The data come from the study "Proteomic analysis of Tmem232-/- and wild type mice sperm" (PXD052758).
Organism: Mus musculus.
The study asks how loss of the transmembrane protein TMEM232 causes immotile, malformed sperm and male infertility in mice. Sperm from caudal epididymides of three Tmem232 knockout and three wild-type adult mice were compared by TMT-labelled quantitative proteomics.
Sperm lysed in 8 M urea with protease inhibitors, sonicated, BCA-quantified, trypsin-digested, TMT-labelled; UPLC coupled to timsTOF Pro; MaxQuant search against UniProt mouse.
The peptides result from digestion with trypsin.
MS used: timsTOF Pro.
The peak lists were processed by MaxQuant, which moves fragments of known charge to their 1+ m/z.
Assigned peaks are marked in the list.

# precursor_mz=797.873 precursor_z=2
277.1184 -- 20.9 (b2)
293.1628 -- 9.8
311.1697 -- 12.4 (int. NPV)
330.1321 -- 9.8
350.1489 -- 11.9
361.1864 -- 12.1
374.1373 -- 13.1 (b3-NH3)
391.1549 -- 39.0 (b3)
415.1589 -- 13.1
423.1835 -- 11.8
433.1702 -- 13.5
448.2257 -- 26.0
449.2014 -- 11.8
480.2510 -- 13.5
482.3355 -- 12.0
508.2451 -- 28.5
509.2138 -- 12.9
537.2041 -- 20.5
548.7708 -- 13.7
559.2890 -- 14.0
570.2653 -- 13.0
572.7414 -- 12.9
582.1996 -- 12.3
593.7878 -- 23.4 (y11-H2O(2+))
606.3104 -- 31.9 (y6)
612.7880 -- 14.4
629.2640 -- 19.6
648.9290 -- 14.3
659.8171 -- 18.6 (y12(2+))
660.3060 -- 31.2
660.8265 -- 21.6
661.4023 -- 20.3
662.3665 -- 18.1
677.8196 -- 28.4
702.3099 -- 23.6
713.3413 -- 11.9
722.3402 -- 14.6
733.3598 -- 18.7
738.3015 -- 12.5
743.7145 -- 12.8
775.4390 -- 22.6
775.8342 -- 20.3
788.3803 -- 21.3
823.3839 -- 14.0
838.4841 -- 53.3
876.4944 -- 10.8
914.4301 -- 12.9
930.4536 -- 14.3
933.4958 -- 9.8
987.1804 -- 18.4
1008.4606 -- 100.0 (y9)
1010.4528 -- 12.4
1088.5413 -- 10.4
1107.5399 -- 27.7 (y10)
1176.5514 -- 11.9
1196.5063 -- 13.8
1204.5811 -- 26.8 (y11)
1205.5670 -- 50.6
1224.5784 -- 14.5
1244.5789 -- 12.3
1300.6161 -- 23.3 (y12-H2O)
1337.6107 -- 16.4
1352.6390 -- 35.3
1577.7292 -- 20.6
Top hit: FENPVWESVSDSAK - 0.90
Formula: C71H103N17O25
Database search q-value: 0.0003
From protein: Serine/threonine-protein kinase 33 (Stk33, Q924X7)
Observed mass: 1593.731 Da
Stretches of unproven order: F1-E2, W6-S8, V9-K14